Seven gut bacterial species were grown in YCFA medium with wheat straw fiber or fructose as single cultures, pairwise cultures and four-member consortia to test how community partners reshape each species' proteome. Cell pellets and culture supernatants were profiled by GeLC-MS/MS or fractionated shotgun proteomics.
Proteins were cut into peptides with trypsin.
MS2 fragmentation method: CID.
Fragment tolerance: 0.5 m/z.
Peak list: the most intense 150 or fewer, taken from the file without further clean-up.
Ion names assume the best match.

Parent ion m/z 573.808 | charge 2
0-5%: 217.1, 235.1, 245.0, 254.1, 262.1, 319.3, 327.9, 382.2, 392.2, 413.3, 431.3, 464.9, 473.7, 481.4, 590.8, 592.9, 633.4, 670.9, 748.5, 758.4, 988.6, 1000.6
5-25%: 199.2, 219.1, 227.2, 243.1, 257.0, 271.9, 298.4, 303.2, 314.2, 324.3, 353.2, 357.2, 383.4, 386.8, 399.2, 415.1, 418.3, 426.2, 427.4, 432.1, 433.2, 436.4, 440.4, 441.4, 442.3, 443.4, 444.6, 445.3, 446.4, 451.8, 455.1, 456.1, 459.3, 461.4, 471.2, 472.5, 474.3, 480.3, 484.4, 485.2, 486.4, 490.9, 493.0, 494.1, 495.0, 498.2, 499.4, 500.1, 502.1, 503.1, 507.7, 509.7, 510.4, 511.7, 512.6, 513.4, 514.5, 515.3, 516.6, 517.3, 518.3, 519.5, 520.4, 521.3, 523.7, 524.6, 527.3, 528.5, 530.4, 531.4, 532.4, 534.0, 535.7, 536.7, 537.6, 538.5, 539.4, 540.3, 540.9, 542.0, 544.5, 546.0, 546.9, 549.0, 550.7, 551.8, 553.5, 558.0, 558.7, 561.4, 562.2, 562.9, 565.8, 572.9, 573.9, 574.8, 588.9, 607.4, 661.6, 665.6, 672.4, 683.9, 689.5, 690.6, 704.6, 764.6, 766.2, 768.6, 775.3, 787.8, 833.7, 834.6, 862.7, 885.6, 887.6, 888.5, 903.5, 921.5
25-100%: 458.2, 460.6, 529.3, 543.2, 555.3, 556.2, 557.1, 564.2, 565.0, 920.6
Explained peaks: 262.1: y2, 458.2: y4, 920.6: y8, 460.6: y8^2, 227.2: b2, 314.2: b3, 689.5: b6, 885.6: b8, 1000.6: b9, 199.2: a2, 459.3: y4+i, 690.6: b6+i, 921.5: y8+i
Best match: IISM[Oxidation]EVPVDK
Match probability: 0.99
Other possibilities: none found
Molecular formula: C50H87N11O17S
Calculated mass: 1145.6002 Da
Bonds covered: 5 of 9
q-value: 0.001
Protein: Polyribonucleotide nucleotidyltransferase (pnp, A0A1M6CEG3)
Residues: 558-567
Protein's organism: Butyrivibrio fibrisolvens
Residues whose order the peaks leave open: M4-V6, P7-V8